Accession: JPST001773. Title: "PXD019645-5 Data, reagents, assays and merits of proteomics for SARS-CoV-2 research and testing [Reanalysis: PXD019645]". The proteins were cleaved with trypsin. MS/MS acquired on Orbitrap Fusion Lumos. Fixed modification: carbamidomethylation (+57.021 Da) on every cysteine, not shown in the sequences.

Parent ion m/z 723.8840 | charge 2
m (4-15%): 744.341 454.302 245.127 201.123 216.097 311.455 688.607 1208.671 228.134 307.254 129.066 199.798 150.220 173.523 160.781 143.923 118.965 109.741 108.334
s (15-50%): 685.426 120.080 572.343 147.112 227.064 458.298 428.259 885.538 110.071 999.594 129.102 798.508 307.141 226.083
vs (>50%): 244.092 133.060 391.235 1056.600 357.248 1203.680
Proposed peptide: DQFGNSIINTPLK (99%)
Chemical formula: C64H103N17O21
Monoisotopic mass: 1445.7514 Da
Precursor mass error: +1.4 ppm
Explained intensity: 63%
Bonds covered: 10 of 12
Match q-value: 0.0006
Precursor neutral mass: 1445.753 Da
Residues the ladder does not order: D1-Q2, P11-L12
Peak annotations: 147.112 (y1), 357.248 (y3), 458.298 (y4), 572.343 (y5), 685.426 (y6), 798.508 (y7), 885.538 (y8), 999.594 (y9), 1056.600 (y10), 1203.680 (y11), 244.092 (b2), 129.102 (y1-H2O), 226.083 (b2-H2O), 227.064 (b2-NH3), 744.341 (b7-H2O), 216.097 (a2), 201.123 (internal SI), 228.134 (internal IN), 120.080 (imm F)